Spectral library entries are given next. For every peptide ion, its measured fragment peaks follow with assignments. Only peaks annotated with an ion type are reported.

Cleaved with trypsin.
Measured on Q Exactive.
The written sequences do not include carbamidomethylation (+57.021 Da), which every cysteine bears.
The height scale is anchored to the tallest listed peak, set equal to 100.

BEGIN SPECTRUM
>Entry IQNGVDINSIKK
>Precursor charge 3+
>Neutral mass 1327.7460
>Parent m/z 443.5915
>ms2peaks
	101.071[6] <imm Q>
	129.103[100] <y1-H2O>
	130.087[14] <y1-NH3>
	147.113[17] <y1>
	225.124[9] <b2-NH3>
	242.151[15] <b2>
	257.198[9] <y2-H2O>
	271.141[10] <internal-NGV>
	275.209[34] <y2>
	297.155[9] <internal-INS-H2O>
	315.167[11] <internal-INS>
	386.169[9] <internal-NGVD>
	430.196[7] <internal-DINS>
	475.326[17] <y4>
	572.340[6] <y5-NH3>
	589.367[26] <y5>
	702.452[19] <y6>
	817.479[39] <y7>
END SPECTRUM
Est. probability: 0.99